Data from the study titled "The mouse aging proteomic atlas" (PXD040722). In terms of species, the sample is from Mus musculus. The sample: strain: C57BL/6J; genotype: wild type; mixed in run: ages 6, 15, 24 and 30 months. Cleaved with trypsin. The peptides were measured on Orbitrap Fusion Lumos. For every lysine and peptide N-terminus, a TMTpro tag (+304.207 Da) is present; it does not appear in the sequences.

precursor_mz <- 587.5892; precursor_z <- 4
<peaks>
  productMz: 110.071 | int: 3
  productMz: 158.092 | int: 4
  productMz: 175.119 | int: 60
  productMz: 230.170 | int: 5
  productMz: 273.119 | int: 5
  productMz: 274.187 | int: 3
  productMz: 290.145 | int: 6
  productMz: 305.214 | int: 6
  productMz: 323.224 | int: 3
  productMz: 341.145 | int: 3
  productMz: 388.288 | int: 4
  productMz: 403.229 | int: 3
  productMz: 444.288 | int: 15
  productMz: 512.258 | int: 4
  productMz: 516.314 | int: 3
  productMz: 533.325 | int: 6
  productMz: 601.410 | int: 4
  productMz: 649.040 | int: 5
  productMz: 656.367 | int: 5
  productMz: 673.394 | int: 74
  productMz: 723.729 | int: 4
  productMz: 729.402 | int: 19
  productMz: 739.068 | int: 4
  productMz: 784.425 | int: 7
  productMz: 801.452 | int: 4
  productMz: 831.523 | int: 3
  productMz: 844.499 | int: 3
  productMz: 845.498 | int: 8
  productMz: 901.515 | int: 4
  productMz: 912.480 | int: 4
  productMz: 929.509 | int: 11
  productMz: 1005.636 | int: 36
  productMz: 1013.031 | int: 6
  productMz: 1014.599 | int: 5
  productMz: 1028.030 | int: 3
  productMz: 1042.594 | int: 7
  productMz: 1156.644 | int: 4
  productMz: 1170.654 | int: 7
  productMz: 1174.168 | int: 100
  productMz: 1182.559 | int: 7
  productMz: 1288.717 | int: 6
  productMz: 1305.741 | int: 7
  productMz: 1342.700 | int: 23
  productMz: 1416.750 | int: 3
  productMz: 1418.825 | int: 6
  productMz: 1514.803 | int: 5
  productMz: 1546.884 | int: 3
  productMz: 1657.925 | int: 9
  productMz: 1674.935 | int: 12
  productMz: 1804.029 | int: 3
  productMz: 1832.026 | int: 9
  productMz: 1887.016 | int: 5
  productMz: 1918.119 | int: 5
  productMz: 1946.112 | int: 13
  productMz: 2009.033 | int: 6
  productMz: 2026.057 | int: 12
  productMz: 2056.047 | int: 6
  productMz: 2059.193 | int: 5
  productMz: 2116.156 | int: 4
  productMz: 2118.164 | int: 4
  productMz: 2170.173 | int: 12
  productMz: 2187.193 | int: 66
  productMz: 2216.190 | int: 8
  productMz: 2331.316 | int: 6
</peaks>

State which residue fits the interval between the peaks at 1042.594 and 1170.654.
The match is glutamine (Q): gap 128.060, residue mass 128.059.

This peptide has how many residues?
15 amino acid residues.

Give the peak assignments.
y1 +R 175.119, y2 +D 290.145, y3 +I 403.229, y4 +L 516.314, y6 +GK 1005.636, y9 +QGD 1305.741, y10 +L 1418.825, y11 +Q 1546.884, y12 +Q 1674.935, y14 +PD 1887.016, b3 +RPD 673.394, b4 +Q 801.452, b5 +Q 929.509, b6 +L 1042.594, b7 +Q 1170.654, b9 +GD 1342.700, b11 +GK 1832.026, b12+++ +L 649.040, y1-NH3 158.092, y2-NH3 273.119, y9-NH3 1288.717, y12-NH3 1657.925, b3-NH3 656.367, b4-NH3 784.425, b5-NH3 912.480, a5 901.515, a6 1014.599, a11 1804.029, precursor++ 1174.168, PDQ internal 341.145, tag ion 305.214

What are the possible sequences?
1) RPDQQLQGDGKLIDR | high

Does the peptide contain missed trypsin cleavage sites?
1 missed, following K11.

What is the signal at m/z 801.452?
m/z 801.452 is identified as b4, representing the first 4 residues (RPDQ), charge 1+.